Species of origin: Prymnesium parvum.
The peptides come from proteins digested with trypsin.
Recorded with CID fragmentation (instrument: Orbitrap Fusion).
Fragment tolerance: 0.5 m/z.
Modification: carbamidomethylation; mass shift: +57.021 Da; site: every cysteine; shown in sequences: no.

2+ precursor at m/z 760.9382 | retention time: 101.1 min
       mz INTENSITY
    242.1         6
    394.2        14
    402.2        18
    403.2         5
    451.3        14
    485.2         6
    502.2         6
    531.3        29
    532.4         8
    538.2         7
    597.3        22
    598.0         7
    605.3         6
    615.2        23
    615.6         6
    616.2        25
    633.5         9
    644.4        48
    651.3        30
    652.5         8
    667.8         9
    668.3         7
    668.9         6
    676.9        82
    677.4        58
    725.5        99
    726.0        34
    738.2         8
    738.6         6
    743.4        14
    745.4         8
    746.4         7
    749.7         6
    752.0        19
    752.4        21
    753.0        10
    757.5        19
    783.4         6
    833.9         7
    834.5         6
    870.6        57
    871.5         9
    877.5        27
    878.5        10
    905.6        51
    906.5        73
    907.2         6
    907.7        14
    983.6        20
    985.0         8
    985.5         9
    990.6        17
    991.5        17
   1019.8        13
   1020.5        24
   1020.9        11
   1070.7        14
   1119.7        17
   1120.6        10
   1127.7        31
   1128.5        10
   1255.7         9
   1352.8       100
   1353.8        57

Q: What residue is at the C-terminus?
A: R, arginine.

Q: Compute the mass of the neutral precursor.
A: Computed: 1519.862 Da. Method: (m/z − 1.00728) × 2.

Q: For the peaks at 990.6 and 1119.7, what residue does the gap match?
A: It works out to 129.1, which fits glutamate (E) (residue mass 129.0).

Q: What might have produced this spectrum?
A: APPQGSIILLENLR
Confidence: very strong

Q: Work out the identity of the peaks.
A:
- y3 +NLR, 402.2
- y4 +E, 531.3
- y5 +L, 644.4
- y6 +L, 757.5
- y7 +I, 870.6
- y8 +I, 983.6
- y9 +S, 1070.7
- y10 +G, 1127.7
- y11 +Q, 1255.7
- y12 +P, 1352.8
- y12^2+, 676.9
- y13^2+ +P, 725.5
- b4, 394.2
- b5 +G, 451.3
- b6 +S, 538.2
- b7 +I, 651.3
- b9 +IL, 877.5
- b10 +L, 990.6
- b11 +E, 1119.7
- y12-H2O^2+, 667.8
- p-H2O^2+, 752.0
- y3 isotope, 403.2
- y4 isotope, 532.4
- b7 isotope, 652.5
- y7 isotope, 871.5
- b9 isotope, 878.5
- b11 isotope, 1120.6
- y12 isotope, 1353.8